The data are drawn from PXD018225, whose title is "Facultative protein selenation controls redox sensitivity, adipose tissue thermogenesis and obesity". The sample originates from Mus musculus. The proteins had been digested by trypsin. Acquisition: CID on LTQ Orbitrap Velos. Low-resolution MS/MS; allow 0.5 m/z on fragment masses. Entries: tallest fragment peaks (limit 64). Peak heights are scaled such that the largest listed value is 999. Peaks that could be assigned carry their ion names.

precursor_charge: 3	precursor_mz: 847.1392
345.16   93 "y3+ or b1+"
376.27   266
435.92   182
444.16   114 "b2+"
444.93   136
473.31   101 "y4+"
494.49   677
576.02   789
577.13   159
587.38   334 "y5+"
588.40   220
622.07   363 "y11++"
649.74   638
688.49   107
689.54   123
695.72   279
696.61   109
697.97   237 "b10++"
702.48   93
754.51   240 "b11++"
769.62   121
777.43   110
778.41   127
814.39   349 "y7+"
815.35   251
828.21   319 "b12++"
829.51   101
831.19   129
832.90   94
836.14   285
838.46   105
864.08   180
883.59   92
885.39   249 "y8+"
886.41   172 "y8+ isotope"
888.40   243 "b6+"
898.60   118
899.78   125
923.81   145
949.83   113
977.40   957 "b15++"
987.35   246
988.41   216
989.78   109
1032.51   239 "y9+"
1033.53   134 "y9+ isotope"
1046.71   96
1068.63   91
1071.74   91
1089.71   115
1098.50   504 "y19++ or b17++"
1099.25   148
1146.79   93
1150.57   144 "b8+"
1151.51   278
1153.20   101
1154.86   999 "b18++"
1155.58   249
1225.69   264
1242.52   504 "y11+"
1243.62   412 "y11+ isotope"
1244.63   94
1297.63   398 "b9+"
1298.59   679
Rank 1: [+229.1629]-DVPFSIVYFPLFANLNQLGR (confident, 99%)
Calculated mass: 2538.3838 Da
Precursor error: +4.7 ppm
Share of listed intensity explained: 45%
Backbone bonds with an ion: 11 of 19
Protein's organism: Mus musculus
Order not fixed by the main ion series: D1-V2, P3-I6, V7-Y8, N14-L15, Q17-L18, G19-R20